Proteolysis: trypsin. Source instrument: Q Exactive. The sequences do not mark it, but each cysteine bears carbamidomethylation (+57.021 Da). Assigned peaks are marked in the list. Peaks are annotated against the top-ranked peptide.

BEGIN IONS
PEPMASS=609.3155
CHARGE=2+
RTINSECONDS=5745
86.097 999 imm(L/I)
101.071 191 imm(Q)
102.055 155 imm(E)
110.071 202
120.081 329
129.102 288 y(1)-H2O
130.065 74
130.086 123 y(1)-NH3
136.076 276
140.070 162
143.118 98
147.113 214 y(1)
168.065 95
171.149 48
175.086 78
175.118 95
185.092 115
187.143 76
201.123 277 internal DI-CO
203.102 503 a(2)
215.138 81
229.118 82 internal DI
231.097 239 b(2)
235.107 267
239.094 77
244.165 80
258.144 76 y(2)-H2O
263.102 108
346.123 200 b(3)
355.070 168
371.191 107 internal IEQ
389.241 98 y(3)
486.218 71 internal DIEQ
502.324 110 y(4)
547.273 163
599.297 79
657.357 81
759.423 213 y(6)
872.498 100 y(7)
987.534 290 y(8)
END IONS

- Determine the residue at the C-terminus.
  Lysine [K].

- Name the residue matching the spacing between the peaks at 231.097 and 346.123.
  With a residue mass of 115.027, aspartate (D) matches the gap of 115.026.

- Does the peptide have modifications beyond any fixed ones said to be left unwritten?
  Modifications to report: none.

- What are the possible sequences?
  * TEDIEQLLEK	99%

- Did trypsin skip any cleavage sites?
  No, none.

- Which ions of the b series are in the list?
  b2 and b3.

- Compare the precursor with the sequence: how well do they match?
  The theoretical value, m/z 609.3166, yields a relative error of -1.8 ppm.